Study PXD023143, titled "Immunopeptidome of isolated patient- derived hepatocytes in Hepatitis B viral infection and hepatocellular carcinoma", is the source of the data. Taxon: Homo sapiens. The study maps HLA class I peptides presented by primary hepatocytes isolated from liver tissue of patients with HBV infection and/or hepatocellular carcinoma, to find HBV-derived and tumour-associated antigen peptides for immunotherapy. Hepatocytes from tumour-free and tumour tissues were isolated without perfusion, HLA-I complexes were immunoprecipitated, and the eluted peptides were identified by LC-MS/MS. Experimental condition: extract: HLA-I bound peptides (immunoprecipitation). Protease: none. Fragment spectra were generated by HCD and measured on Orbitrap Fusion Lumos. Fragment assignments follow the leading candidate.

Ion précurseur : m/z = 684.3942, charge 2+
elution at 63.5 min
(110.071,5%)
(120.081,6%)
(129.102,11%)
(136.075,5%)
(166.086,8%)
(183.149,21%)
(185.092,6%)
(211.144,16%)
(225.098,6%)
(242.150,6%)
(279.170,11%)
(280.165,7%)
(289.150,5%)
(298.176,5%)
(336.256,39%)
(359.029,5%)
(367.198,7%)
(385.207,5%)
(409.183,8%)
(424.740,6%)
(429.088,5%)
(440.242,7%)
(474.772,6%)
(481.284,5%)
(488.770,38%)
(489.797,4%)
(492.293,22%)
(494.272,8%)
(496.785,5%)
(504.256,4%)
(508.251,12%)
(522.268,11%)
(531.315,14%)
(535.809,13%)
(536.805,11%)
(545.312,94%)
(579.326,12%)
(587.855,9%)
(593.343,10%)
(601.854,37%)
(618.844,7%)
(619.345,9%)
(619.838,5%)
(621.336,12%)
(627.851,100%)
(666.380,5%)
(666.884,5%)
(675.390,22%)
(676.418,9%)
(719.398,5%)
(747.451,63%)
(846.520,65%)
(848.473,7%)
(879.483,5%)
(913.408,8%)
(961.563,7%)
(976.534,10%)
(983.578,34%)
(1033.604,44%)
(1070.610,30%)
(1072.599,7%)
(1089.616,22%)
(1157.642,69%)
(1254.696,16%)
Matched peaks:
- y1 +F, 166.086
- y2 +I, 279.170
- y5 +RLQ, 676.418
- y6 +A, 747.451
- y7 +V, 846.520
- y8 +H, 983.578
- y8 2+, 492.293
- y9 +S, 1070.610
- y9 2+, 535.809
- y10 +S, 1157.642
- y10 2+, 579.326
- y11 +P, 1254.696
- y11 2+, 627.851
- b2 +LP, 211.144
- b3 +S, 298.176
- b4 +S, 385.207
- b5 +H, 522.268
- b6 +V, 621.336
- b8 +AR, 848.473
- b8 2+, 424.740
- b9 +L, 961.563
- b9 2+, 481.284
- b10 +Q, 1089.616
- b10 2+, 545.312
- b11 2+ +I, 601.854
- y11-H2O 2+, 618.844
- b3-H2O, 280.165
- b4-H2O, 367.198
- b5-H2O, 504.256
- b10-NH3, 1072.599
- b11-NH3 2+, 593.343
- a2, 183.149
- a5, 494.272
- prec-H2O 2+, 675.390
- internal PS, 185.092
- internal SH, 225.098
- internal LQ, 242.150
- internal PSSH, 409.183
- internal PSSHV, 508.251
- Imm-H, 110.071
- Imm-F, 120.081
- y11-H2O 2+ 13C, 619.345
Best hit: LPSSHVARLQIF
ID confidence: secure, 99%
Mods: none
Error: +1.3 ppm
Cleavages seen: 11 of 11
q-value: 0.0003
Organism: Homo sapiens
Neutral mass: 1366.774 Da
Residues whose order the peaks leave open: none